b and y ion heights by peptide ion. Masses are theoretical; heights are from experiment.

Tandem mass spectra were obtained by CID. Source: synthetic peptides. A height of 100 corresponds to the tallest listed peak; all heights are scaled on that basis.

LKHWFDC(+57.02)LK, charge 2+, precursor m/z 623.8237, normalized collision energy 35
242.186 = 15 <b2>
379.245 = 5 <b3>
420.228 = 18 <y3>
494.229 = 1 <b7^2>
503.234 = 100 <y7^2>
535.254 = 5 <y4>
550.771 = 3 <b8^2>
565.325 = 6 <b4>
567.282 = 9 <y8^2>
682.323 = 19 <y5>
712.393 = 3 <b5>
827.420 = 17 <b6>
868.402 = 43 <y6>
987.451 = 3 <b7>
1005.461 = 66 <y7>
1100.535 = 6 <b8>

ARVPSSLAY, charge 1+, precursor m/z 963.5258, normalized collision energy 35
327.214 = 19 <b3>
424.267 = 2 <b4>
453.234 = 1 <y4>
511.299 = 10 <b5>
540.266 = 1 <y5>
598.331 = 15 <b6>
637.319 = 59 <y6>
711.415 = 26 <b7>
736.388 = 25 <y7>
782.452 = 100 <b8>
892.489 = 7 <y8>

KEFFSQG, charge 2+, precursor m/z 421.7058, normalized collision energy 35
204.098 = 12 <y2>
258.145 = 12 <b2>
291.130 = 40 <y3>
320.160 = 5 <b5^2>
384.190 = 100 <b6^2>
405.213 = 56 <b3>
438.198 = 28 <y4>
552.282 = 88 <b4>
585.267 = 19 <y5>
639.314 = 47 <b5>
767.372 = 14 <b6>

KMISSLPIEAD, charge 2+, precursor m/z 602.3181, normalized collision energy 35
205.082 = 11 <y2>
334.124 = 7 <y3>
373.227 = 10 <b3>
379.217 = 2 <b7^2>
435.760 = 3 <b8^2>
447.209 = 2 <y4>
460.259 = 6 <b4>
500.281 = 21 <b9^2>
535.799 = 86 <b10^2>
544.261 = 99 <y5>
547.291 = 13 <b5>
657.345 = 10 <y6>
660.375 = 100 <b6>
744.377 = 4 <y7>
757.428 = 5 <b7>
831.409 = 13 <y8>
870.512 = 34 <b8>
944.494 = 2 <y9>
999.554 = 44 <b9>
1070.591 = 3 <b10>

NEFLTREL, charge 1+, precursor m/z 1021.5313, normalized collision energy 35
391.161 = 20 <b3>
417.246 = 3 <y3>
504.245 = 4 <b4>
518.293 = 7 <y4>
605.293 = 4 <b5>
631.377 = 4 <y5>
761.394 = 33 <b6>
778.446 = 100 <y6>
890.437 = 26 <b7>
907.488 = 9 <y7>

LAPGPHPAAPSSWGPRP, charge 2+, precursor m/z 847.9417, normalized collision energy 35
573.314 = 2 <b6>
630.318 = 1 <y12^2>
678.844 = 2 <y13^2>
707.355 = 3 <y14^2>
755.881 = 100 <y15^2>
790.410 = 3 <b16^2>
791.400 = 5 <y16^2>
812.441 = 3 <b9>
883.442 = 5 <y8>
954.479 = 1 <y9>
1025.516 = 1 <y10>
1122.569 = 16 <y11>

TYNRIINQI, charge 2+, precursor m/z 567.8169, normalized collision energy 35
260.160 = 9 <y2>
265.118 = 7 <b2>
374.203 = 40 <y3>
438.240 = 6 <b7^2>
487.287 = 12 <y4>
502.270 = 85 <b8^2>
517.293 = 1 <y8^2>
535.262 = 10 <b4>
600.372 = 5 <y5>
648.346 = 26 <b5>
756.473 = 3 <y6>
761.430 = 100 <b6>
870.516 = 19 <y7>
875.473 = 26 <b7>
1003.532 = 6 <b8>

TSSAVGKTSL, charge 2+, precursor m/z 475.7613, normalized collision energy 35
189.087 = 16 <b2>
219.134 = 7 <y2>
276.119 = 3 <b3>
302.687 = 4 <y6^2>
320.182 = 4 <y3>
347.156 = 13 <b4>
381.721 = 13 <y8^2>
410.214 = 19 <b9^2>
425.237 = 6 <y9^2>
446.225 = 44 <b5>
448.277 = 7 <y4>
503.246 = 1 <b6>
505.298 = 100 <y5>
604.366 = 53 <y6>
631.341 = 7 <b7>
675.404 = 18 <y7>
732.389 = 12 <b8>
762.436 = 51 <y8>
819.421 = 21 <b9>